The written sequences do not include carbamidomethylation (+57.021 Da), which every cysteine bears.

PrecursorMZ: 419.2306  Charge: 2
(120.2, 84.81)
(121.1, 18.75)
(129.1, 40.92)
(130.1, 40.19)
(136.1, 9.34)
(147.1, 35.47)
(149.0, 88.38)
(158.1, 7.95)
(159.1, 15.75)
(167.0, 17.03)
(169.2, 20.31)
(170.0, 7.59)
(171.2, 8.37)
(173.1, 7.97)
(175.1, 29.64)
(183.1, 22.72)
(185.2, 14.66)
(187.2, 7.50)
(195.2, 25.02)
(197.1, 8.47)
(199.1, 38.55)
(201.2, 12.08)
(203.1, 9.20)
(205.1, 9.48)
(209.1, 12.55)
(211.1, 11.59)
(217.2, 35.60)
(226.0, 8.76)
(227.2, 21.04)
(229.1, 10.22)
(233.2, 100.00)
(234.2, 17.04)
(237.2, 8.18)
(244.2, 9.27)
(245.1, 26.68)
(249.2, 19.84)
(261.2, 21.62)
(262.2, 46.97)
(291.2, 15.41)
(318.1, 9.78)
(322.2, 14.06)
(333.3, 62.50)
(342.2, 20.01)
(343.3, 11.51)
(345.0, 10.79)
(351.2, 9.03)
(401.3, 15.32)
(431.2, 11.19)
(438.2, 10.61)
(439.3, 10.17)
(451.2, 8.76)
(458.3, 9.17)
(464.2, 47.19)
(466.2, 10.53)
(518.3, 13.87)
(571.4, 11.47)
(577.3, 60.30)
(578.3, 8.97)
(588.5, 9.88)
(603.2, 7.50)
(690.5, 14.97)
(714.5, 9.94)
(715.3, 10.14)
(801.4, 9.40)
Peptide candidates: {"FLLMADK": "99%"}
Mods: none; Molecular formula: C39H64N8O10S; Theoretical neutral mass: 836.4466 Da; Error: +0.0 ppm; Matched intensity: 35%; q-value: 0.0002; Protein: Bifunctional glutamine synthetase adenylyltransferase/adenylyl-removing enzyme (glnE, A0R082); Organism: Mycolicibacterium smegmatis; Precursor neutral mass: 836.447 Da
Fragment annotation: a2 (233.2); y3 (333.3); y5 (577.3); y4 (464.2); y2 (262.2); y1-H2O (129.1); y1 (147.1); y2-NH3 (245.1); b2 (261.2); y6 (690.5); y2-H2O or b2-NH3 (244.2); y5 isotope (578.3)

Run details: The sample originates from Mycolicibacterium smegmatis. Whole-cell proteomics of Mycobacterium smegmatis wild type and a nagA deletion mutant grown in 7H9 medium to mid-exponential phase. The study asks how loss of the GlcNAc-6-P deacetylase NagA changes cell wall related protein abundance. Enzyme: trypsin. Mass spectrometer used: Orbitrap Fusion. Fragment m/z values are accurate only to about 0.5.